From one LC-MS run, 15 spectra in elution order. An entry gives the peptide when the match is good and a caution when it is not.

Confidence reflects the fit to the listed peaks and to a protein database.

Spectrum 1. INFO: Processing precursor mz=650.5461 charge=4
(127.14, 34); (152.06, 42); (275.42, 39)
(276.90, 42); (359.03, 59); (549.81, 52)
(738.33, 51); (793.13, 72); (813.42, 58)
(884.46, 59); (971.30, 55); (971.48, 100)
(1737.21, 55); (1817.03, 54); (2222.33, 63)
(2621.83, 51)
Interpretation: ASNTST(ph)PTKGNTETSASASQTNHVK (0.15); AS(ph)NTSTPTKGNTETSASASQTNHVK (0.10); ASNTS(ph)TPTKGNTETSASASQTNHVK (0.10); ASNT(ph)STPTKGNTETSASASQTNHVK (0.05)
Peaks accounted for for the leading candidate:
971.48	y9
884.46	y8
813.42	y7

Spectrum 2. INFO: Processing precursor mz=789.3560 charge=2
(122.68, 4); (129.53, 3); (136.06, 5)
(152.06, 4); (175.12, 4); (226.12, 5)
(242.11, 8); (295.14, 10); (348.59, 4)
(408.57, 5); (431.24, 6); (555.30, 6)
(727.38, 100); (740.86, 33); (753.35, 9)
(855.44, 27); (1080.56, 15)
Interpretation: SATAS(ph)PQQPQAQQR (0.65); S(ph)ATASPQQPQAQQR (0.10); SAT(ph)ASPQQPQAQQR (0.10)
Peaks accounted for for the leading candidate:
727.38	y6
855.44	y7
1080.56	y9
753.35	b8-H3PO4
242.11	b3-H2O
431.24	y3
226.12	internal PQ
175.12	y1

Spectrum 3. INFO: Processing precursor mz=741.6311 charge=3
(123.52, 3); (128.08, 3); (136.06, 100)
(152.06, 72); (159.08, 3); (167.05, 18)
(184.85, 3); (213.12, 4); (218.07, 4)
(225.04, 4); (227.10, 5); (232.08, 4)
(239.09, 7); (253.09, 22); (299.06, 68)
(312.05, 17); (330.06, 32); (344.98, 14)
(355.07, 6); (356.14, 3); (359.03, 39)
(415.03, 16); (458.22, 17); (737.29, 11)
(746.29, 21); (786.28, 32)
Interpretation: DHMNASAQGHS(ph)PEEPPPPSSA (0.45); DHMNAS(ph)AQGHSPEEPPPPSSA (0.10)
Peaks accounted for for the leading candidate:
786.28	b14++
253.09	b2
458.22	y5
737.29	b14-H3PO4++
356.14	a3
159.08	y2-H2O

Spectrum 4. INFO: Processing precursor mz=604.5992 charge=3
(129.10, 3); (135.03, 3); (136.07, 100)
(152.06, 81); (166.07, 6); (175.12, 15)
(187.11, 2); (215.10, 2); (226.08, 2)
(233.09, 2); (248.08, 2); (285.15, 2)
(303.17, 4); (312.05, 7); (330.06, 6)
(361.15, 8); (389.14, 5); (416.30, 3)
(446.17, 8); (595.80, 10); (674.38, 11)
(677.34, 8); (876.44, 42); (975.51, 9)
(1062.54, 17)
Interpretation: YS(ph)GAYGASVSDEELKR (0.99)
PTMs: phosphorylation on S2
Cleavages seen: 8 of 15
Peaks accounted for:
876.44	y7
1062.54	y9
175.12	y1
674.38	y5
595.80	y11++
975.51	y8
361.15	b4-H3PO4
677.34	y12++
416.30	y3
233.09	b2-H3PO4

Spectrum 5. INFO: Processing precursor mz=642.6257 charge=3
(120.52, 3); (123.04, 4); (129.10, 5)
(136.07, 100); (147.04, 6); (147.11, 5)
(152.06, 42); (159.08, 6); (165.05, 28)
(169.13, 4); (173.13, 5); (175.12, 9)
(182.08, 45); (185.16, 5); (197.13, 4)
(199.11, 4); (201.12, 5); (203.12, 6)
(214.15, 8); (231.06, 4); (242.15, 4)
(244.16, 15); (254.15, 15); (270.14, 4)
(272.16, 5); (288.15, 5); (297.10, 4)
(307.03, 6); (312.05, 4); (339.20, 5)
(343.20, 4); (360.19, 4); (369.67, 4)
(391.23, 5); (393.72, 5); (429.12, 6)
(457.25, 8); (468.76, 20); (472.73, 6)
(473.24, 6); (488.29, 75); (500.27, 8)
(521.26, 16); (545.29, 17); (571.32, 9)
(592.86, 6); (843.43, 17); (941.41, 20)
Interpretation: ASIANSDGPTAGSQT(ph)PPFK (0.90); ASIANSDGPTAGS(ph)QTPPFK (0.05)
PTMs: phosphorylation on T15
Cleavages seen: 8 of 18
Peaks accounted for for the leading candidate:
488.29	y4
941.41	y8
843.43	y8-H3PO4
254.15	b3-H2O
244.16	a3
571.32	y5-H3PO4
457.25	b5
159.08	b2
129.10	y1-H2O
272.16	b3
147.11	y1
391.23	y3
270.14	internal PTA
343.20	b4

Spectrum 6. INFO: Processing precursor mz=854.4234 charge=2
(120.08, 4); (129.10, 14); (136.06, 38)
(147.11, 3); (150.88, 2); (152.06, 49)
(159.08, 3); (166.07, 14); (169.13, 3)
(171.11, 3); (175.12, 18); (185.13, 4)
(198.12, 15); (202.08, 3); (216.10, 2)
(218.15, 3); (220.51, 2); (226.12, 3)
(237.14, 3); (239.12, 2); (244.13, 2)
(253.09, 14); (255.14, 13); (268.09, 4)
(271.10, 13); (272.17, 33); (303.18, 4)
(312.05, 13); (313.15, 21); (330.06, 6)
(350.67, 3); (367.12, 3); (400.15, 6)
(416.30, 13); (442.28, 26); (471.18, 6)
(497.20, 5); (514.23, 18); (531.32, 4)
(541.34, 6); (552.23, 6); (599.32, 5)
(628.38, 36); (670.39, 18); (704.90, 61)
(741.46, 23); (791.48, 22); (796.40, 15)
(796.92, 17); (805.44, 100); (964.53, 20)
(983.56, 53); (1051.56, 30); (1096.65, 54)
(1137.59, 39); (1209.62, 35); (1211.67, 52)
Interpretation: SNS(ph)KDIQNLSVGLPR (0.95); S(ph)NSKDIQNLSVGLPR (0.05)
PTMs: phosphorylation on S3
Cleavages seen: 11 of 14
Peaks accounted for for the leading candidate:
805.44	precursor-H3PO4++
704.90	y13-H3PO4++
1096.65	y10
983.56	y9
1211.67	y11
628.38	y6
272.17	y2
442.28	y4
741.46	y7
514.23	b5-H3PO4
175.12	y1
670.39	y12++
255.14	y2-NH3
271.10	b3-H3PO4
541.34	y5
202.08	b2
171.11	internal GL

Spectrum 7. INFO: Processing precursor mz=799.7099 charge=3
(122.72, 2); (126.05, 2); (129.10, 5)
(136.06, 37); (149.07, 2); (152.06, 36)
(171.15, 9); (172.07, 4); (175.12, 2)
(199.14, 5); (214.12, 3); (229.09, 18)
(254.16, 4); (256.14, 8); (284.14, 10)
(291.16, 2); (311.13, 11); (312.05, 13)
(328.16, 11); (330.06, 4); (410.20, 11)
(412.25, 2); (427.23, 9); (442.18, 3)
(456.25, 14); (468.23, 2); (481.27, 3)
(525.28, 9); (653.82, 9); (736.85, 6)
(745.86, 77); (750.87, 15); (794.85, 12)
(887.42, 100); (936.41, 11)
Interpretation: VVNGGVPWPSPC(cam)PS(ph)PSSRPPSR (0.60); VVNGGVPWPSPC(cam)PSPS(ph)SRPPSR (0.15); VVNGGVPWPSPC(cam)PSPSS(ph)RPPSR (0.10)
Peaks accounted for for the leading candidate:
887.42	y16-H3PO4++
745.86	y14-H3PO4++
229.09	internal NGG
456.25	y4
794.85	y14++
410.20	b5-NH3
328.16	internal VNGG
936.41	y16++
284.14	internal PW
653.82	y12-H3PO4++
427.23	b5
171.15	a2
525.28	y10-H3PO4++
256.14	internal PW-CO
199.14	b2
254.16	internal RP
172.07	internal NG
214.12	internal VN
442.18	internal PSPC(cam)
175.12	y1

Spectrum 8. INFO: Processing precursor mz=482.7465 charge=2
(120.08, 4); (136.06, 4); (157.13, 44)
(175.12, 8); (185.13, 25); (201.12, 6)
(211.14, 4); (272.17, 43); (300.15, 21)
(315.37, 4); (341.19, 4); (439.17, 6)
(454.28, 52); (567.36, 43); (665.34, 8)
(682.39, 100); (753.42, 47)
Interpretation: LADILS(ph)PR (0.99)
PTMs: phosphorylation on S6
Cleavages seen: 5 of 7
Peaks accounted for:
682.39	y6-H3PO4
454.28	y4-H3PO4
753.42	y7-H3PO4
157.13	a2
567.36	y5-H3PO4
272.17	y2
185.13	b2
300.15	b3
665.34	y5
175.12	y1
439.17	y3
341.19	y3-H3PO4

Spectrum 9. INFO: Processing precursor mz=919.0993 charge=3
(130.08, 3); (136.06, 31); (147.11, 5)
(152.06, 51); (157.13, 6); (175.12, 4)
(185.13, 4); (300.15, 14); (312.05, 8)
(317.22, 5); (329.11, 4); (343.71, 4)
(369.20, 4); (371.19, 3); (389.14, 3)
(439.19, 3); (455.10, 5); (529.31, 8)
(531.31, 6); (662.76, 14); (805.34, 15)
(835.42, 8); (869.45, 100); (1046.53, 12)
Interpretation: LADAMAES(ph)PSRDVVGSGTDTALDVAVK (0.55); LADAMAESPS(ph)RDVVGSGTDTALDVAVK (0.15); LADAMAESPSRDVVGS(ph)GTDTALDVAVK (0.05)
Peaks accounted for for the leading candidate:
300.15	b3
662.76	b12++
157.13	a2
531.31	y5
147.11	y1
317.22	y3
185.13	b2
130.08	y1-NH3
371.19	b4

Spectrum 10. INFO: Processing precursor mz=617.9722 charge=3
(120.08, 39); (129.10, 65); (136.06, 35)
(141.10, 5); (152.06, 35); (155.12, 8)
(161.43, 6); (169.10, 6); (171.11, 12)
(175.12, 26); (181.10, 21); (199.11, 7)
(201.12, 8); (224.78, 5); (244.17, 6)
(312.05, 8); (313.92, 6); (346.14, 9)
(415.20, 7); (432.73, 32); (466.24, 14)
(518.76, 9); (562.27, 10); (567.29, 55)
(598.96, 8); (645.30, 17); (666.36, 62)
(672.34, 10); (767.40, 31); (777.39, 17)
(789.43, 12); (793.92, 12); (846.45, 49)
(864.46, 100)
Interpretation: KVPSFTFT(ph)PTVTYQR (0.35); KVPS(ph)FTFTPTVTYQR (0.30); KVPSFT(ph)FTPTVTYQR (0.20)
Peaks accounted for for the leading candidate:
864.46	y7
666.36	y5
567.29	y4
846.45	y7-H2O
120.08	F immonium
432.73	y7++
767.40	y6
175.12	y1
181.10	internal PT-H2O
466.24	y3
171.11	internal PT-CO
789.43	b7-H2O
201.12	internal TV
199.11	internal PT

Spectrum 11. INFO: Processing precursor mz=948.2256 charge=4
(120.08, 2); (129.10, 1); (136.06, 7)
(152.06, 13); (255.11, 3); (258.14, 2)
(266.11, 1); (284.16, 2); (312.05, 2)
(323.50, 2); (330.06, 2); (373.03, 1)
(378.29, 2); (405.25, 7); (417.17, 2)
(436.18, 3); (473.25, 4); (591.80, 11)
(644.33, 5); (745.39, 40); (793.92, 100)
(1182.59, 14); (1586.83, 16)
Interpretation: GSQPPSTLAAELSTS(ph)PAVQSTLPPPLPVATQHIC(cam)EK (0.25); GSQPPSTLAAELSTSPAVQS(ph)TLPPPLPVATQHIC(cam)EK (0.05); GSQPPSTLAAELS(ph)TSPAVQSTLPPPLPVATQHIC(cam)EK (0.05); GSQPPS(ph)TLAAELSTSPAVQSTLPPPLPVATQHIC(cam)EK (0.05)
Peaks accounted for for the leading candidate:
793.92	y14++
745.39	y13++
1586.83	y14
1182.59	y10
591.80	y10++
405.25	internal LPPP
436.18	y3
255.11	b3-H2O
258.14	y2-H2O
129.10	y1-H2O

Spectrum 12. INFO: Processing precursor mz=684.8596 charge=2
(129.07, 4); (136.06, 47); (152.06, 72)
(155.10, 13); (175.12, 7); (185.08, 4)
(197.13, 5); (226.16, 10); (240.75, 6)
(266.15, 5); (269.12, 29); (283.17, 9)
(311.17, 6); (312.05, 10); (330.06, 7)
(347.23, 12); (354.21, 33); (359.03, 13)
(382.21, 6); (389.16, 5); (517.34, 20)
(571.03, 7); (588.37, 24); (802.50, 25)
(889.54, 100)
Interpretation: AGAS(ph)ISTLAGLSLK (0.99)
PTMs: phosphorylation on S4
Cleavages seen: 6 of 13
Peaks accounted for:
889.54	y9
269.12	b4-H3PO4
802.50	y8
588.37	y6
517.34	y5
347.23	y3
382.21	b5-H3PO4
129.07	b2

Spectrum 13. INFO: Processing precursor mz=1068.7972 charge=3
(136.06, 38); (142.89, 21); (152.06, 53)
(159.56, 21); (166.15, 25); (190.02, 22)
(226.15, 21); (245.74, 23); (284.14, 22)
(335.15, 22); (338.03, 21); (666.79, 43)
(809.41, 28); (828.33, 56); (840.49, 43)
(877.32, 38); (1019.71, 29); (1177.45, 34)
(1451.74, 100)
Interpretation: KPSLVSDLPWEGAAPQS(ph)PSFSGSEDSGS(ph)PK (0.20); KPSLVSDLPWEGAAPQSPS(ph)FSGSEDSGS(ph)PK (0.10); KPSLVSDLPWEGAAPQSPSFS(ph)GSEDSGS(ph)PK (0.05)
Peaks accounted for for the leading candidate:
1451.74	b14
828.33	y16-H3PO4++
840.49	b8
877.32	y16++
1177.45	y11
284.14	internal PW
226.15	b2

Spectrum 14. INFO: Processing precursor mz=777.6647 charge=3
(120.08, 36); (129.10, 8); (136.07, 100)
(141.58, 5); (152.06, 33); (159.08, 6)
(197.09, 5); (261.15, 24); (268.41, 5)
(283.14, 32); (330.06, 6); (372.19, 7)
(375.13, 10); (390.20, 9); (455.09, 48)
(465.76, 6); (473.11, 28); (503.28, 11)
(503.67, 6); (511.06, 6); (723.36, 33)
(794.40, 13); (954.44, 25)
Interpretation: SAYPGQITS(ph)NMFC(cam)AGYLEGGK (0.40); SAYPGQIT(ph)SNMFC(cam)AGYLEGGK (0.25); SAY(ph)PGQITSNMFC(cam)AGYLEGGK (0.20); S(ph)AYPGQITSNMFC(cam)AGYLEGGK (0.05)
Peaks accounted for for the leading candidate:
136.07	Y immonium
120.08	F immonium
723.36	y7
283.14	internal PGQ
954.44	y9
261.15	y3
794.40	y8
503.28	y5
390.20	y4
129.10	y1-H2O
372.19	y4-H2O
159.08	b2

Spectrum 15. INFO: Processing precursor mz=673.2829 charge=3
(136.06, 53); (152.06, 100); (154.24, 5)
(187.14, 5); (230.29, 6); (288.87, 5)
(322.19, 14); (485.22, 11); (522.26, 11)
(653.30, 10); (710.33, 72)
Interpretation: T(ph)QSGNFYTDTLGMAEFR (0.35); TQS(ph)GNFYTDTLGMAEFR (0.20); TQSGNFY(ph)TDTLGMAEFR (0.15); TQSGNFYT(ph)DTLGMAEFR (0.10)
Peaks accounted for for the leading candidate:
710.33	y6
322.19	y2
522.26	y4
653.30	y5

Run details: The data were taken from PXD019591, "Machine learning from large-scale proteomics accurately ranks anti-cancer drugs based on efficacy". The sample comes from Homo sapiens. Experimental condition: material: cancer cell line. Digestion was done with trypsin. Acquisition was done on Q Exactive Plus.